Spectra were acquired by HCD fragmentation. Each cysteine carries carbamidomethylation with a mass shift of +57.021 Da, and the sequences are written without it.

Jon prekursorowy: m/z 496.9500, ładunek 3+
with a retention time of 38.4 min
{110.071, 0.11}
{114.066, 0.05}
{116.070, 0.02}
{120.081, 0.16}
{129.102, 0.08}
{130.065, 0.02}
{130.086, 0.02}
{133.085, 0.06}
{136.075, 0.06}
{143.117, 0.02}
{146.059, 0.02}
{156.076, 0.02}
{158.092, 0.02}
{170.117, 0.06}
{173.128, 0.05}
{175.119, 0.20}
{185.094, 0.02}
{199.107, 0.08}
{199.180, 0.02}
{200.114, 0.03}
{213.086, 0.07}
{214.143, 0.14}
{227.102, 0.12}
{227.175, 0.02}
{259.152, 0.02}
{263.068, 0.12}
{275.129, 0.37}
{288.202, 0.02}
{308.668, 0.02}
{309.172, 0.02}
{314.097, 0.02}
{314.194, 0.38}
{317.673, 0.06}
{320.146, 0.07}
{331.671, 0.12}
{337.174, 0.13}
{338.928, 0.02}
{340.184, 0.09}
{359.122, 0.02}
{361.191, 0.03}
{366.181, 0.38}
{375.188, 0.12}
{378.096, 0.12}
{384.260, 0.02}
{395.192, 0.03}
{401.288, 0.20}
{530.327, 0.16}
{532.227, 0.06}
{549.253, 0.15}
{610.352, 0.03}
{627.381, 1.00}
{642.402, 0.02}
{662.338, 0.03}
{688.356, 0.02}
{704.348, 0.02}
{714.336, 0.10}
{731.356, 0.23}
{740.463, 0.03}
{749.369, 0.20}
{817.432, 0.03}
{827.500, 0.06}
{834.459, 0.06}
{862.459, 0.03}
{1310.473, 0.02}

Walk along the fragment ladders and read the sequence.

The uncharged mass of the precursor at m/z 496.9500 (3+) is 1487.828 Da.

Starting from water plus a proton (19.018), the y series reads from the C-terminus:
y1 175.119: +156.101 = R
y2 288.202: +113.083 = L/I
y3 401.288: +113.086 = L/I
y4 530.327: +129.039 = E
y5 627.381: +97.054 = P
y6 740.463: +113.082 = L/I
y7 827.500: +87.037 = S
Delta mass, final y ion to intact peptide (MH+): 661.34 = a gap, left open

Series: b; read from: N-terminus; start: a proton (1.007):
b(n) 200.114: +199.107 = a gap that could be A + Q
b(n) 337.174: +137.060 = H
b(n) 549.253: +212.079 = a gap that could be D + P
b(n) 662.338: +113.085 = L/I
b(n) 749.369: +87.031 = S
b(n) 862.459: +113.090 = L/I

Putting the steps together: [199.107 Da]H[212.079 Da]LSLPELLR. This is not a full sequence. L stands for leucine or isoleucine, which have the same mass.

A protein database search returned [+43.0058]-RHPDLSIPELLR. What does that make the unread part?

The gap of 199.107 is [+43.0058]-R, calculated 199.107.
The gap of 212.079 is PD, calculated 212.080.
Peptide mass: 1487.821 Da (calculated).

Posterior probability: 99%
Peak labels: immonium H 110.071 | y(1)-NH3+ 158.092 | y(1)+ 175.119 | internal-PD-CO 185.094 | internal-PE-CO 199.107 | internal-LL-CO 199.180 | b(1)+ 200.114 | internal-PD 213.086 | internal-PE 227.102 | internal-LL 227.175 | b(4)++ 275.129 | y(2)+ 288.202 | y(5)++ 314.194 | b(2)-NH3+ 320.146 | b(5)++ 331.671 | b(2)+ 337.174 | internal-IPE 340.184 | b(6)-H2O++ 366.181 | b(6)++ 375.188 | y(3)-NH3+ 384.260 | y(3)+ 401.288 | y(4)+ 530.327 | b(4)-NH3+ 532.227 | b(4)+ 549.253 | y(5)-NH3+ 610.352 | y(5)+ 627.381 | b(5)+ 662.338 | b(6)-H2O+ 731.356 | y(6)+ 740.463 | b(6)+ 749.369 | y(7)+ 827.500 | a(7)+ 834.459 | b(7)+ 862.459